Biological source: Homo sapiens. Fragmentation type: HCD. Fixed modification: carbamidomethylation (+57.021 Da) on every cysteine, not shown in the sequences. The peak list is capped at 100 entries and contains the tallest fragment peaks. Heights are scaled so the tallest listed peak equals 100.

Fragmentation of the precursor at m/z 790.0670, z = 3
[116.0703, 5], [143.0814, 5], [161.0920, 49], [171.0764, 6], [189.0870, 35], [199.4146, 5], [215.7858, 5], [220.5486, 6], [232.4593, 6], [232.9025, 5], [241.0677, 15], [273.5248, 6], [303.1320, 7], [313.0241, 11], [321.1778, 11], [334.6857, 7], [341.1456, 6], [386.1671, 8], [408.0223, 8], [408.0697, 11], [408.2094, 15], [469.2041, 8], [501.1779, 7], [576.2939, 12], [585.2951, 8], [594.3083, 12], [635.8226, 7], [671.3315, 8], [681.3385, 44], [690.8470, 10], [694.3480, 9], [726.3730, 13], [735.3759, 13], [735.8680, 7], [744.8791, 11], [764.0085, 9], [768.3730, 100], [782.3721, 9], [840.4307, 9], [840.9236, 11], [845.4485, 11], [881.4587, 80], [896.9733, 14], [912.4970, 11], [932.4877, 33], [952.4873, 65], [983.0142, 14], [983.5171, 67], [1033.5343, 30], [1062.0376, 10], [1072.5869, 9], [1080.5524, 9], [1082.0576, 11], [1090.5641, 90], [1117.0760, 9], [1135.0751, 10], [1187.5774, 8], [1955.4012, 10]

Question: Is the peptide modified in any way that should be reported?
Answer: Modifications to report: none.

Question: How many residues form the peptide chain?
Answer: Number of residues: 25.

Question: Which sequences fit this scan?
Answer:
1. TSGGTTALRPSASTQALSSSVSSSK	confident, 99%

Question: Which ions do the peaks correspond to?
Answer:
161.0920	y3++
171.0764	b2-H2O
189.0870	b2
303.1320	b4
321.1778	y3
386.1671	b5-H2O
408.2094	y4
576.2939	y6-H2O
585.2951	b13-H2O++
594.3083	y6
635.8226	b14-H2O++
671.3315	b8-H2O
681.3385	y7
735.3759	b16-H2O++
735.8680	b16-NH3++
768.3730	y8
840.4307	y17++
845.4485	b9
881.4587	y9
896.9733	y18++
932.4877	y19++
952.4873	y10
983.0142	y20++
1033.5343	y21++
1062.0376	y22++
1080.5524	y11
1082.0576	y23-NH3++
1090.5641	y23++

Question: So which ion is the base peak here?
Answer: The peak at m/z 768.3730 is y8: the last 8 residues (SSSVSSSK), charge 1+.

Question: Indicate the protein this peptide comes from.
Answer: DNA damage-binding protein 1 (DDB1, Q16531), residues 745 to 769.